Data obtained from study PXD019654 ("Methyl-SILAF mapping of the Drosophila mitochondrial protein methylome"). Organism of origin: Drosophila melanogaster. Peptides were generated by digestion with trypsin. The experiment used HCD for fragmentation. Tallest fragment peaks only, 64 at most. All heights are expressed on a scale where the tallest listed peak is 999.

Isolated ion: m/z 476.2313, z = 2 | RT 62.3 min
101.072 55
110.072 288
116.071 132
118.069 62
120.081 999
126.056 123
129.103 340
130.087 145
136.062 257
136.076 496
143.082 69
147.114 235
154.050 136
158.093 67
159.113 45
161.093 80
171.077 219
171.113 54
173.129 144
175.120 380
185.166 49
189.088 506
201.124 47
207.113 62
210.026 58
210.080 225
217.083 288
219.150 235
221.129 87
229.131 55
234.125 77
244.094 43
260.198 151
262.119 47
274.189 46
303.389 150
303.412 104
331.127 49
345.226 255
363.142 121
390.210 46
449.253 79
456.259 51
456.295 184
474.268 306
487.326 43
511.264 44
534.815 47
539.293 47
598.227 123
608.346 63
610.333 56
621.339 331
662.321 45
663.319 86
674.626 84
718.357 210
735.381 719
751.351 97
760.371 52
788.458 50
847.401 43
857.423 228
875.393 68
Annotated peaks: 175.120 y1+, 274.189 y2+, 345.226 y3+, 474.268 y4+, 621.339 y5+, 735.381 y6+, 217.083 b2+, 331.127 b3+, 158.093 y1-NH3+, 456.259 y4-H2O+, 718.357 y6-NH3+, 847.401 y7-NH3+, 189.088 a2+, 171.113 AV internal, 234.125 NF-CO internal, 244.094 EN internal, 262.119 NF internal, 120.081 Imm-F
Ranked matches:
* SENFEAVR, near certain, 99%
Formula: C40H62N12O15; Calculated monoisotopic mass: 950.4458 Da; Error: +2.4 ppm; Share of listed intensity explained: 44%; Cleavages seen: 6 of 7; Protein: carboxylesterase (clt, Q9W2F4); Residues the ladder does not order: S1-E2